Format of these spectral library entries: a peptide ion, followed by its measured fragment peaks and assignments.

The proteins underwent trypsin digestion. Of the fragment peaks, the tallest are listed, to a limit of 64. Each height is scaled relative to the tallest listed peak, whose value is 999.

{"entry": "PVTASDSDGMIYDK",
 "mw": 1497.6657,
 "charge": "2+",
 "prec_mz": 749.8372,
 "mz": [1302.553, 1130.482, 1060.561, 1039.454, 990.482, 989.535, 928.414, 903.506, 903.462, 902.475, 841.365, 796.344, 762.420, 761.398, 726.341, 660.367, 649.279, 578.258, 578.233, 561.307, 538.285, 504.219, 486.195, 436.217, 434.187, 425.204, 425.186, 417.180, 401.142, 399.152, 375.241, 362.173, 347.134, 328.121, 319.169, 315.142, 304.094, 302.099, 298.179, 280.168, 274.099, 262.143, 256.090, 254.147, 247.145, 245.113, 244.128, 239.154, 231.060, 226.116, 203.070, 201.133, 197.132, 193.104, 193.094, 175.125, 169.135, 147.116, 143.087, 141.068, 136.075, 129.102, 115.096, 115.086],
 "abundance": [205, 220, 140, 265, 320, 200, 280, 160, 320, 160, 160, 679, 280, 151, 260, 225, 340, 200, 200, 180, 380, 166, 151, 165, 200, 444, 300, 180, 160, 186, 380, 205, 165, 176, 205, 245, 180, 325, 324, 185, 145, 441, 160, 185, 225, 160, 180, 160, 185, 240, 260, 180, 320, 240, 264, 180, 999, 205, 240, 145, 245, 140, 140, 160],
 "label": ["y12", "y10", "", "", "", "", "y8", "", "", "", "y7", "", "", "", "y6", "", "", "", "", "", "y4", "", "", "", "", "y3", "", "internal DGMI", "", "", "", "", "", "", "", "", "", "", "b3", "b3-H2O", "", "y2", "", "", "", "y2-NH3", "y2-H2O", "", "", "", "", "", "b2", "", "", "", "a2", "", "", "", "immonium Y", "y1-H2O", "", ""]}
ID confidence: 99%

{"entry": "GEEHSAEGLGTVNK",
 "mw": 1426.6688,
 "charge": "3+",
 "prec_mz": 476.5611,
 "mz": [967.409, 952.189, 910.394, 910.385, 892.341, 882.375, 838.352, 819.440, 797.328, 797.292, 779.317, 779.299, 769.318, 740.279, 709.344, 705.306, 688.414, 688.388, 670.404, 631.379, 611.243, 593.233, 591.296, 540.200, 535.295, 535.256, 519.358, 518.322, 518.290, 502.293, 501.300, 500.307, 500.274, 484.220, 470.898, 465.246, 461.270, 460.270, 459.279, 458.257, 441.714, 433.193, 432.695, 432.211, 424.199, 404.684, 373.184, 360.222, 285.229, 265.164, 261.154, 250.644, 240.138, 234.147, 215.131, 200.142, 187.066, 177.113, 133.087, 131.079, 129.102, 89.065, 86.107, 86.097],
 "abundance": [55, 42, 24, 78, 33, 88, 39, 41, 288, 451, 43, 118, 47, 198, 47, 65, 71, 86, 57, 89, 139, 110, 41, 71, 39, 193, 39, 80, 999, 41, 47, 47, 79, 71, 71, 39, 55, 39, 783, 102, 88, 47, 39, 39, 39, 49, 47, 120, 78, 47, 165, 55, 39, 102, 39, 32, 33, 118, 103, 62, 65, 157, 56, 64],
 "label": ["b10", "", "b9", "", "", "", "", "", "", "b8", "", "b8-H2O", "", "b7", "", "", "", "y7", "", "y6", "b6", "b6-H2O", "", "b5", "", "", "", "", "y5", "", "", "", "y5-H2O", "", "", "", "y4", "", "", "", "", "", "", "", "", "", "", "y3", "", "", "y2", "y5-H2O++", "", "", "", "", "", "", "", "y2++", "y1-H2O", "", "", "immonium L/I"]}
ID confidence: 99%